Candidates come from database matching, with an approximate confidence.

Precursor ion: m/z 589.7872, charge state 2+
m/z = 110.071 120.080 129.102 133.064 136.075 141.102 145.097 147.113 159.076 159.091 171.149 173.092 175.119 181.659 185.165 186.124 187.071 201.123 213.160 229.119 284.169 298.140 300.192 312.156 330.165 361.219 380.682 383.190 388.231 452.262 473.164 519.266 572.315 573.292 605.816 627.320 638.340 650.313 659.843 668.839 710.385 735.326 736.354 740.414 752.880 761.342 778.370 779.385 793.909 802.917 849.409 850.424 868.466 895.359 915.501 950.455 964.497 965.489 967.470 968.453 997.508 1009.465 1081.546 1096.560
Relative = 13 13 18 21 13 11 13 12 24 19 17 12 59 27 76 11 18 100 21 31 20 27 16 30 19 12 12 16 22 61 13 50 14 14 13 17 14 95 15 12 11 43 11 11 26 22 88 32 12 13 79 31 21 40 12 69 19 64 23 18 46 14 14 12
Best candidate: DLTAQMMAAAR (0.99)
Mods: none
Theoretical neutral mass: 1177.5584 Da
Mass error: +1.3 ppm
Explained intensity: 39%
Protein match: UvrABC system protein B (uvrB, P9WFC7)
Protein positions: 679-689
Observed mass: 1177.560 Da
Assignments:
a2	201.12
y6	650.31
y7	778.37
y8	849.41
y9	950.46
y1	175.12
y5	519.27
b2	229.12
b3-H2O	312.16
y7-NH3	761.34
y4	388.23
b3	330.17
b4-H2O	383.19

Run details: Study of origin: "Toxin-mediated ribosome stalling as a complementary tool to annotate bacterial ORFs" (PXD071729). This sample is of Mycobacterium tuberculosis H37Rv origin. Digest: trypsin. Which instrument? Orbitrap Eclipse.